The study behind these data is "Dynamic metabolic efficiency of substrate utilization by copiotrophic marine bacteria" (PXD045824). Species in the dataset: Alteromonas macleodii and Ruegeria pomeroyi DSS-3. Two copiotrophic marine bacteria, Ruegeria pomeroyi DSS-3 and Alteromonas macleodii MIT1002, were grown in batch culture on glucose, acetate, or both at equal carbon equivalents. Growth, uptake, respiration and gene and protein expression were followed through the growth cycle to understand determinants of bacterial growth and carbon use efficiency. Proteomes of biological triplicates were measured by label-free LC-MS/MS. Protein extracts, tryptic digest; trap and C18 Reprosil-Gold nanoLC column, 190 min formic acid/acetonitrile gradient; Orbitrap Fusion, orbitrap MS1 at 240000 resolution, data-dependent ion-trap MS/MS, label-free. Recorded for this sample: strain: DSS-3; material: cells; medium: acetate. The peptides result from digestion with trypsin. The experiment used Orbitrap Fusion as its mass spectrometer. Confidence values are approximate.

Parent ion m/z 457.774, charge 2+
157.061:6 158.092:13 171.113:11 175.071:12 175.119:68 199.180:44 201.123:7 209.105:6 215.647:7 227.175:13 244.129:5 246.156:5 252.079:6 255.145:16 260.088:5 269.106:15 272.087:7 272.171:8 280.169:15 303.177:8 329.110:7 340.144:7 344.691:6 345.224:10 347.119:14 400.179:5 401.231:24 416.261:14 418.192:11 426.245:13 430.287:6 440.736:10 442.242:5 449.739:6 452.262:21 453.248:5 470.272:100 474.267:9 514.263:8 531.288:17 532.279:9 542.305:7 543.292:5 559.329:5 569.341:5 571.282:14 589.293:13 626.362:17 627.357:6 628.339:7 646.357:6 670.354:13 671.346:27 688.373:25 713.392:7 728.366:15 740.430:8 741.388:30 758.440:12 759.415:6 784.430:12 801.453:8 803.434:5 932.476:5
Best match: IIEEVRR
Match confidence: probable, 95%
Other candidates: LIELRDR (unlikely, 5%)
Modified residues: none
Monoisotopic mass: 913.5345 Da
Explained intensity: 34%
Interpreted peaks (best match):
157.061 6 ?
158.092 13 y1-NH3
171.113 11 ?
175.071 12 ?
175.119 68 y1
199.180 44 a2
201.123 7 ?
209.105 6 ?
215.647 7 ?
227.175 13 b2
244.129 5 ?
246.156 5 ?
252.079 6 ?
255.145 16 ?
260.088 5 ?
269.106 15 ?
272.087 7 ?
272.171 8 ?
280.169 15 y4 2+
303.177 8 ?
329.110 7 ?
340.144 7 ?
344.691 6 y5 2+
345.224 10 ?
347.119 14 ?
400.179 5 ?
401.231 24 y6 2+
416.261 14 ?
418.192 11 ?
426.245 13 ?
430.287 6 y3
440.736 10 ?
442.242 5 ?
449.739 6 ?
452.262 21 ?
453.248 5 ?
470.272 100 ?
474.267 9 ?
514.263 8 EEVR internal
531.288 17 ?
532.279 9 ?
542.305 7 y4-NH3
543.292 5 ?
559.329 5 y4
569.341 5 ?
571.282 14 ?
589.293 13 ?
626.362 17 ?
627.357 6 ?
628.339 7 ?
646.357 6 ?
670.354 13 ?
671.346 27 y5-NH3
688.373 25 y5
713.392 7 ?
728.366 15 ?
740.430 8 b6
741.388 30 ?
758.440 12 ?
759.415 6 ?
784.430 12 y6-NH3
801.453 8 y6
803.434 5 ?
932.476 5 ?
Looks chimeric with: GIRDEVAR (2+, m/z 458.25): b2 171.11, y2 246.16, y3 345.22, b4 442.24, y4 474.27, b5 571.28, y5 589.29, b6 670.35, b7 741.39